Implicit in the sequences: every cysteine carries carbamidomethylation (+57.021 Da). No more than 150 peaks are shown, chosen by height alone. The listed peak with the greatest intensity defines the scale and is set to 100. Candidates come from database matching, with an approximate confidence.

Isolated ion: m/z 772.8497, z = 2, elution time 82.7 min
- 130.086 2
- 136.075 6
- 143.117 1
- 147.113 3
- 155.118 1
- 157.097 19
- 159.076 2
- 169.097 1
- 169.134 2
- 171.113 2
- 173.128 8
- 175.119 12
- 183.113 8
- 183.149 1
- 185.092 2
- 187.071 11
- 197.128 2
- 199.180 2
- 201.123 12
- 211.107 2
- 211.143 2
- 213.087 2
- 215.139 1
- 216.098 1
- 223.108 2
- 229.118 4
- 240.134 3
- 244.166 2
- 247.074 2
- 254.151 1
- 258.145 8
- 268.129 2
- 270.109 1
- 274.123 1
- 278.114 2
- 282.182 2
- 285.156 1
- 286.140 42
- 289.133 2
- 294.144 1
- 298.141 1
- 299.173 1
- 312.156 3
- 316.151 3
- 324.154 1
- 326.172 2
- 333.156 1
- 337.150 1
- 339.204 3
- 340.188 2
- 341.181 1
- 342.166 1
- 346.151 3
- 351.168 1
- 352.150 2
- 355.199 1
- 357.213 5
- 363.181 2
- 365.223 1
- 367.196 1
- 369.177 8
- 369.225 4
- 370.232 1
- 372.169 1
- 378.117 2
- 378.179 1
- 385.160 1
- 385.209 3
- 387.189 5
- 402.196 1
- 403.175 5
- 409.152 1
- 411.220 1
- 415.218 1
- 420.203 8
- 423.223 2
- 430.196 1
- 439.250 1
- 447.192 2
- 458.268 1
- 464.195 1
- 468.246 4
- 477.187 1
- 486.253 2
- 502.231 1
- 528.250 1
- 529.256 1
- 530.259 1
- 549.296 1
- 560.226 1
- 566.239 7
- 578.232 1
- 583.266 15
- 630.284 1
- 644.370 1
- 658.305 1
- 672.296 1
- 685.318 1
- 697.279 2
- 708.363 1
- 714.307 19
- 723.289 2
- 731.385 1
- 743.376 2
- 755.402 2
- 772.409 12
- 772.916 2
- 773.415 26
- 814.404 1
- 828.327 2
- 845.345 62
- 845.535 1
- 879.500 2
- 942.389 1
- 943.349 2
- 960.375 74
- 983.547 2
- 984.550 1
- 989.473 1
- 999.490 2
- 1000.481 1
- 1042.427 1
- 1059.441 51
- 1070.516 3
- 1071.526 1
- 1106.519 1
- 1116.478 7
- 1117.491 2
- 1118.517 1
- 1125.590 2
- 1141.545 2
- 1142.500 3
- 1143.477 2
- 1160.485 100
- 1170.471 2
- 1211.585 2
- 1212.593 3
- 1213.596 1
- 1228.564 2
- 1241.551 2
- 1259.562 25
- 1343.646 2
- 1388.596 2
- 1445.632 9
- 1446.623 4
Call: VGEVTVDMMYGGMR - 99%
Formula: C64H105N17O21S3 | Calculated mass: 1543.6833 Da | Error: +1.0 ppm | Protein: Citrate synthase (g.23397, A0A1B6FW63) | Protein positions: 62-75 | Order taken from the database: G12-M13
Annotation:
imm. Y 136.075
b2+ 157.097
internal GE-CO 159.076
internal VT-CO 173.128
y1+ 175.119
internal VT-H2O 183.113
internal GE 187.071
internal VT 201.123
internal EV-H2O 211.107
internal EV 229.118
internal DM 247.074
a3+ 258.145
b3-H2O+ 268.129
internal YGG 278.114
b3+ 286.140
y2-NH3+ 289.133
internal TVD-H2O 298.141
internal TVD 316.151
y3-NH3+ 346.151
a4+ 357.213
y3+ 363.181
b4-H2O+ 367.196
internal DMM 378.117
b4+ 385.209
internal GEVT 387.189
y4-NH3+ 403.175
internal MYGG 409.152
internal VTVD 415.218
y4+ 420.203
internal TVDM 447.192
b5-H2O+ 468.246
internal VDMM 477.187
b5+ 486.253
y5-NH3+ 566.239
y5+ 583.266
y11++ 630.284
y6-NH3+ 697.279
y6+ 714.307
y7-NH3+ 828.327
y7+ 845.345
y8-NH3+ 943.349
y8+ 960.375
y9-NH3+ 1042.427
y9+ 1059.441
y10+ 1160.485
y11-H2O+ 1241.551
y11+ 1259.562
y12+ 1388.596
y13+ 1445.632

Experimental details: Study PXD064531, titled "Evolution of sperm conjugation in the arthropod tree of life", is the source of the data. Sample details: organism: Cuerna striata; material: spermatostyles (pooled from several males); extract: SDS-PAGE gel slice, in-gel tryptic digest; fraction: gel slice 2. Proteolysis: trypsin. What were the spectra measured on? Orbitrap Fusion Lumos.